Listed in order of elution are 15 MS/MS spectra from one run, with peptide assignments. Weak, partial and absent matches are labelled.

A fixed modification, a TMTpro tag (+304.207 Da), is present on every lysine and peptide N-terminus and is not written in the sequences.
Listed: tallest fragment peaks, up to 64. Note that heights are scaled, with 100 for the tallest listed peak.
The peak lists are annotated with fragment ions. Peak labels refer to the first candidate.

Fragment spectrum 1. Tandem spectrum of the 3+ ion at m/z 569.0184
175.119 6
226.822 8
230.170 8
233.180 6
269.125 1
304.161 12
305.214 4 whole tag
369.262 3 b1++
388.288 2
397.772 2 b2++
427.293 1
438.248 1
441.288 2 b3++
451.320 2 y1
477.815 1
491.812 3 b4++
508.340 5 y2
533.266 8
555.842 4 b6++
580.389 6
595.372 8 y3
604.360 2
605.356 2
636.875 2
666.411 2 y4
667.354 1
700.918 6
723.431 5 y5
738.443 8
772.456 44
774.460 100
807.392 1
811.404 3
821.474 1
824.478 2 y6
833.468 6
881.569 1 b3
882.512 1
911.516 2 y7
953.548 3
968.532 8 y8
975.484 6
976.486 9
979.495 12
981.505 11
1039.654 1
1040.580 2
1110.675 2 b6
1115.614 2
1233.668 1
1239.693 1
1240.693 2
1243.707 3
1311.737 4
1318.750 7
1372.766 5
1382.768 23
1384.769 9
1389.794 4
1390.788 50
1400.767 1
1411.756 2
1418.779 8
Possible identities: {"KGSTGASGK": "90%"}

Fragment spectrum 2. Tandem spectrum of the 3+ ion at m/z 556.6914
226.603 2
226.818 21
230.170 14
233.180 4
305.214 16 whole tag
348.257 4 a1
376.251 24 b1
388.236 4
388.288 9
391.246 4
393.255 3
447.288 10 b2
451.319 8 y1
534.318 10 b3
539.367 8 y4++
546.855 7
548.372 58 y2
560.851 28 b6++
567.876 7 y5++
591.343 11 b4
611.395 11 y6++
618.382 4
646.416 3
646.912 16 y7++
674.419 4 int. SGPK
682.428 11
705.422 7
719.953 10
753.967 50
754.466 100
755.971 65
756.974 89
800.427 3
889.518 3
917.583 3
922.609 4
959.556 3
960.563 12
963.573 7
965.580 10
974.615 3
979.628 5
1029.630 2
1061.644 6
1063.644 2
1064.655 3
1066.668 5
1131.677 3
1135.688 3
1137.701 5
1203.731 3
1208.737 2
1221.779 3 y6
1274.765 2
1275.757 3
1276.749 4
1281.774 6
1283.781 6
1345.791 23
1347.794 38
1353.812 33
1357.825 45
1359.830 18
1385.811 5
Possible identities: {"AASGPKPK": "99%"}

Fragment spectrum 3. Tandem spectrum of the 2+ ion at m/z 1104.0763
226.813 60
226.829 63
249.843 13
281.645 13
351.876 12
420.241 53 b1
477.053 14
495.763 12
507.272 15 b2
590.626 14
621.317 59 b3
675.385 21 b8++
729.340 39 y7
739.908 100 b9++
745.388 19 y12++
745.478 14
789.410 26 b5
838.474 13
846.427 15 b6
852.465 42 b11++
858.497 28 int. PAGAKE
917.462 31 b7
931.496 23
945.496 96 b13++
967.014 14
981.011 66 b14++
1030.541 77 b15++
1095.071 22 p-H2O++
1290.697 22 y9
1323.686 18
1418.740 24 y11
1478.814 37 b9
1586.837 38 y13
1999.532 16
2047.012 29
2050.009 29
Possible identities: {"DSNPAGAKEPQGEAVE": "99%"}

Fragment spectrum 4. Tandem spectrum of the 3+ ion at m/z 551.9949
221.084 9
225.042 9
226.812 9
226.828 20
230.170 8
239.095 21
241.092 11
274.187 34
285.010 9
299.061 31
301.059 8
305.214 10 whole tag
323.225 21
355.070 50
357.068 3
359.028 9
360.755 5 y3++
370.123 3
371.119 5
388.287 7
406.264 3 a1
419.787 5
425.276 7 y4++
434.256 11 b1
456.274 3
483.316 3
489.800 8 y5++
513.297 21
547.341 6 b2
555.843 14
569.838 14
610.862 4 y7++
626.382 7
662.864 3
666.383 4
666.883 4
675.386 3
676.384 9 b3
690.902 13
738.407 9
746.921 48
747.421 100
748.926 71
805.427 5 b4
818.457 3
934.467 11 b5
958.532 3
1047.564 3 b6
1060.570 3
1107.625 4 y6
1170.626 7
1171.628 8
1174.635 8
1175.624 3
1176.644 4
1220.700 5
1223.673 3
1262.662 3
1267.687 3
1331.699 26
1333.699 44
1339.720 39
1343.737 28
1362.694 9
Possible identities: {"EIEEEIKR": "90%"}

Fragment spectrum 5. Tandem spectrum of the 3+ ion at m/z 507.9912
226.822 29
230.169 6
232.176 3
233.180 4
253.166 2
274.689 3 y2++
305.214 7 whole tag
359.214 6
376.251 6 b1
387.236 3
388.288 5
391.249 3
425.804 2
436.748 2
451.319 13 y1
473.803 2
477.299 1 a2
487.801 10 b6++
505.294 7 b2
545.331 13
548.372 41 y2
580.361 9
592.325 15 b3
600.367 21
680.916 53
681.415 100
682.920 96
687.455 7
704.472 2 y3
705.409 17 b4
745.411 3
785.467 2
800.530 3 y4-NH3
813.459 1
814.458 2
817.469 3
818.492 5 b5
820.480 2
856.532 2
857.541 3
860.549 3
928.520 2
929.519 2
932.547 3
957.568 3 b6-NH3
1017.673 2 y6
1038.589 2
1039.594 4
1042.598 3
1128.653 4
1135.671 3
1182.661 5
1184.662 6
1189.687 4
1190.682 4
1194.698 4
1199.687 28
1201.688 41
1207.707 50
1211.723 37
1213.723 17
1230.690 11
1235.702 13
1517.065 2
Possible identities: {"AESLLRPK": "99%"}

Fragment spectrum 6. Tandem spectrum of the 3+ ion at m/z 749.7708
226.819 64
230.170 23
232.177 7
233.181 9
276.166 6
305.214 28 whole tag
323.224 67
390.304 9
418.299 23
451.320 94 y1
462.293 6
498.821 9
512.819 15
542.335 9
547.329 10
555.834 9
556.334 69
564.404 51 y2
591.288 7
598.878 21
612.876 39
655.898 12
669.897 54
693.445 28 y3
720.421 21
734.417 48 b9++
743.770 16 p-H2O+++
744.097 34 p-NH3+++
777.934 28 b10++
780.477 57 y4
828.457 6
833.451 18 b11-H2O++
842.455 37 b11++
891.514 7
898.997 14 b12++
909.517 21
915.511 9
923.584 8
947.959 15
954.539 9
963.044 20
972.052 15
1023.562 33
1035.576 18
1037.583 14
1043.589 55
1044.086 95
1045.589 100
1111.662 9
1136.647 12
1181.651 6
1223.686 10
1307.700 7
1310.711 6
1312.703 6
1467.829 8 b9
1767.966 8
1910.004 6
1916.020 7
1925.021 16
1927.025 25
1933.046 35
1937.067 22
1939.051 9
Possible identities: {"TGKGPSETTSELK": "40%", "TGKGPSETTESLK": "35%", "none of these": "25%"}
The peaks leave doubt about the order of one residue pair.

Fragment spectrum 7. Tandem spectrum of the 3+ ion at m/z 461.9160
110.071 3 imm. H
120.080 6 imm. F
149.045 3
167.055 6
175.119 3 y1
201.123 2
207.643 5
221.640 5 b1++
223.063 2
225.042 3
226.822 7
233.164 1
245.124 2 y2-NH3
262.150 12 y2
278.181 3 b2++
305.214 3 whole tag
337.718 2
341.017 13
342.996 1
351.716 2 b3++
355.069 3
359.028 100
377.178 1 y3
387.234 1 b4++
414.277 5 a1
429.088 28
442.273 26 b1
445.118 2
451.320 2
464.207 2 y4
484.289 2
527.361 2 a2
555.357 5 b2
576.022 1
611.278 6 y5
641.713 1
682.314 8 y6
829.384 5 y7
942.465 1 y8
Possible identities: {"HLFAFSDSR": "99%"}

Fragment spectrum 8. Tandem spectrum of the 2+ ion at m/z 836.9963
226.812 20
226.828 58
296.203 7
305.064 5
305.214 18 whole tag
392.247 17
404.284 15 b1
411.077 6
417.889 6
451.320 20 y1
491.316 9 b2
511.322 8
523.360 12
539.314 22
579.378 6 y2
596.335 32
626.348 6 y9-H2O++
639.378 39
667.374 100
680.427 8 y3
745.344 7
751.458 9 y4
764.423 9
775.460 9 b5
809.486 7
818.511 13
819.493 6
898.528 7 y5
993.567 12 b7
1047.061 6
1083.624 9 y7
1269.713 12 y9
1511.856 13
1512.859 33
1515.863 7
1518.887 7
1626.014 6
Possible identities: {"VSVGQFATQK": "99%"}

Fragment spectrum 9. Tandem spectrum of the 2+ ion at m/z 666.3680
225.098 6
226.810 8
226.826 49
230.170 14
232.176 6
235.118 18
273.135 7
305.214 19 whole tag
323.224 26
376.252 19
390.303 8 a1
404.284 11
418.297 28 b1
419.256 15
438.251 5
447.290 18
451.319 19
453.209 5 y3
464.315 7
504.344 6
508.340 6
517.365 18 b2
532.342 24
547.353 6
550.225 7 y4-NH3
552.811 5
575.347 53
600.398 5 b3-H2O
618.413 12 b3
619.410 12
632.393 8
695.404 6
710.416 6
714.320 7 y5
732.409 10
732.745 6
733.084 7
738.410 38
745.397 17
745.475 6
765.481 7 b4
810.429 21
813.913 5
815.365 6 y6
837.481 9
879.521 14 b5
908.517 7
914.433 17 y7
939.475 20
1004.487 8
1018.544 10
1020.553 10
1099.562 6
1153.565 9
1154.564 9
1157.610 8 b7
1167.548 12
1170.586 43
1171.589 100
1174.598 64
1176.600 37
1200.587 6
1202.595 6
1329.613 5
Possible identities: {"IVTFNYDR": "90%"}

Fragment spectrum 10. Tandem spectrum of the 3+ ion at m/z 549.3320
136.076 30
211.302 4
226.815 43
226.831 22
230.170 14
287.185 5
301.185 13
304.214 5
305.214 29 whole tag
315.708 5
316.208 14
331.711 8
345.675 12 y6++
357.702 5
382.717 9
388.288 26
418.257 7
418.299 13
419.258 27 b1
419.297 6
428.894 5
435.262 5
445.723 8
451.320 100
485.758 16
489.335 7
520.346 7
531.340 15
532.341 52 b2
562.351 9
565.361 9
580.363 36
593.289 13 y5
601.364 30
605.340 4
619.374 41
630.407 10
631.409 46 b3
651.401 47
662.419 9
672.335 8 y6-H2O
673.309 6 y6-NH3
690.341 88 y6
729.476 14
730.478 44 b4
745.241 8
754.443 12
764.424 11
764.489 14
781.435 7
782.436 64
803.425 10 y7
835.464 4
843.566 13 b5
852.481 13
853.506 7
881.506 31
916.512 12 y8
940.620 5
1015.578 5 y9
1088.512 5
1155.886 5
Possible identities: {"NIVVIIPSTTER": "99%"}
Likely also present: NLSYVLAEK (3+), giving y1 451.320, y2 580.363, b3 619.374, y3 651.401, y4 764.489, b4 782.436, b5 881.506

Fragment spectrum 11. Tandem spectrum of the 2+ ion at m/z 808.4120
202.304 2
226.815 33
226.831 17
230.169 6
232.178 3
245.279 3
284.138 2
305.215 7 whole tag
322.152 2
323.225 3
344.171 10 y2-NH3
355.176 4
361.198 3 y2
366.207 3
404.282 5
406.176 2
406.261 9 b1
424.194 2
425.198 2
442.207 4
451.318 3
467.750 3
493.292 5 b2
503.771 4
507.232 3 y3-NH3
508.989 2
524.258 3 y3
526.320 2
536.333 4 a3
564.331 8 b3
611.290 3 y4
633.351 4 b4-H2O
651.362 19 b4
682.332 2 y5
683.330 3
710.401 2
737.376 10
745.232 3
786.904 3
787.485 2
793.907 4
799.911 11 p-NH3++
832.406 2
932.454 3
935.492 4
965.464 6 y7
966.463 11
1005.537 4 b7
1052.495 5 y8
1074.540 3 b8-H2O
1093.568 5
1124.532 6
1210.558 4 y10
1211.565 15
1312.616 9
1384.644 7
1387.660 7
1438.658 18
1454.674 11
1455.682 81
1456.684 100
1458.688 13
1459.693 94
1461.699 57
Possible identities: {"TSASPWASYWR": "99%"}

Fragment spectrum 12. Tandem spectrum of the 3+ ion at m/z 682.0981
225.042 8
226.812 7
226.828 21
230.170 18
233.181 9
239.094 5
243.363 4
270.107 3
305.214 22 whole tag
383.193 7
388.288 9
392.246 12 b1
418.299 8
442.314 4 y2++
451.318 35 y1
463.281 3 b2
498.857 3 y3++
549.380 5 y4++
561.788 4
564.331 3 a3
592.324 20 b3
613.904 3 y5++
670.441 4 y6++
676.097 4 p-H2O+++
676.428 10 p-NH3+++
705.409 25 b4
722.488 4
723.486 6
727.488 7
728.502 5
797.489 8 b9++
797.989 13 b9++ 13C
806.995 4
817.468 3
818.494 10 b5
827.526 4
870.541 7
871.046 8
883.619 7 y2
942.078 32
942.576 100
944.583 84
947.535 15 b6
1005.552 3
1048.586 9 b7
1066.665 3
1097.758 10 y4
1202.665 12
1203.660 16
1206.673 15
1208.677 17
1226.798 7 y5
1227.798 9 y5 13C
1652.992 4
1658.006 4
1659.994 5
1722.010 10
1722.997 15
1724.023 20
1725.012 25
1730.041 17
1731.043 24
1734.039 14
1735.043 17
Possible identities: {"SAELLETLKK": "99%"}

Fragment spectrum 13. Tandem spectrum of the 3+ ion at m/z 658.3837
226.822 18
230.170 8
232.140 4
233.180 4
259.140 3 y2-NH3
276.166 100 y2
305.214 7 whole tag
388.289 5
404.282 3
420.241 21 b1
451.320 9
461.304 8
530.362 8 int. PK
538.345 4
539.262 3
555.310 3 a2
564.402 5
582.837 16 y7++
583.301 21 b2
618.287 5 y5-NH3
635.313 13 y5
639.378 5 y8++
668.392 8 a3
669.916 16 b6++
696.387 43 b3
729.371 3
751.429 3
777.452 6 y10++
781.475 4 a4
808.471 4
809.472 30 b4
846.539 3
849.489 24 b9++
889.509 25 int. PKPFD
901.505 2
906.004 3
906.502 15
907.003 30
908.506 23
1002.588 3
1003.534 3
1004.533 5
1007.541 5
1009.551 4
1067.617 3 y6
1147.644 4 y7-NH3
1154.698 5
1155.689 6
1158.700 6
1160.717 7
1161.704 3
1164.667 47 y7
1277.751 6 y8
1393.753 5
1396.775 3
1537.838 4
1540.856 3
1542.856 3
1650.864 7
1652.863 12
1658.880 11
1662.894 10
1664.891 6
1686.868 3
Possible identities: {"DYLIPKPFDTR": "99%"}

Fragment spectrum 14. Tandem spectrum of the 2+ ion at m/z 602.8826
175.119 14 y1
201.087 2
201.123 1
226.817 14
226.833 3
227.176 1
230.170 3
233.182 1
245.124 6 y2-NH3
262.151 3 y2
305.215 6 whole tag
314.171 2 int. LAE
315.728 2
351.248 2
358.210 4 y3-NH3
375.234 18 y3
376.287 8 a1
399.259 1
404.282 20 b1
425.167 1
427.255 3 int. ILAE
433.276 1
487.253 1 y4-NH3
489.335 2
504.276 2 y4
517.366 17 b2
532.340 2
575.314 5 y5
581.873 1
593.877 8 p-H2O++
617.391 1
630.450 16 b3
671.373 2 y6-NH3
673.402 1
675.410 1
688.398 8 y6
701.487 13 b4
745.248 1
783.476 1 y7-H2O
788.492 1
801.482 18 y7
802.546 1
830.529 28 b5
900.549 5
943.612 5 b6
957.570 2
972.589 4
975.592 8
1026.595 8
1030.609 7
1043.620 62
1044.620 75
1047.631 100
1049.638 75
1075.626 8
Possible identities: {"VILAELSR": "99%"}

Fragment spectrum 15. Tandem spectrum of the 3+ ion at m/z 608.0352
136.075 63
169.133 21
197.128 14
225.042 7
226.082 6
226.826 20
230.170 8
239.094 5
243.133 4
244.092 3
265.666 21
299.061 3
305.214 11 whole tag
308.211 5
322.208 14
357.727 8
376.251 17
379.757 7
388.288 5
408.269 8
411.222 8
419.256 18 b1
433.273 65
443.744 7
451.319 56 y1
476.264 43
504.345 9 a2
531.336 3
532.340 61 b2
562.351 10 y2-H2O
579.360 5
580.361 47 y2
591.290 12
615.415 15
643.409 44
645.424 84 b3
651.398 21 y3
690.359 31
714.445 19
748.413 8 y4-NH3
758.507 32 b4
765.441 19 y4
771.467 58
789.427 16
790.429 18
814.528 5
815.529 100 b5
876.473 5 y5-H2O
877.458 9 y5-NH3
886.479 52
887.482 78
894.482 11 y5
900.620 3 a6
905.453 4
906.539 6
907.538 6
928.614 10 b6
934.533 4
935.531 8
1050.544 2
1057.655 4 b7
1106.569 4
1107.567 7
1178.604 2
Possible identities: {"NLLLGIENAEK": "99%"}
Likely also present: AGPLAGYPVVDMGIR (3+), giving b2 433.273, y4 476.264, y5 591.290, b4 643.409, y6 690.359, b5 714.445, b6 771.467, y7 789.427, y8 886.479, b7 934.533, y10 1106.569

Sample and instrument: Organism of origin: Bdellovibrio bacteriovorus HD100. The study measures the proteome of the predatory bacterium Bdellovibrio bacteriovorus HD100 across its whole predatory life cycle on Escherichia coli K-12 MG1655 prey, sampling from 15 min to 7 h after mixing, plus attack-phase predator and prey-only controls. Each biological replicate (five in total) was TMTpro 18-plex labelled with a pooled reference, then fractionated at high pH before LC-MS/MS. Sample conditions: strain: HD100 and K-12 MG1655; material: cell pellet; genotype: wild type; medium: Ca/HEPES buffer. The digesting enzyme was trypsin. Analysis was carried out on Orbitrap Fusion Lumos.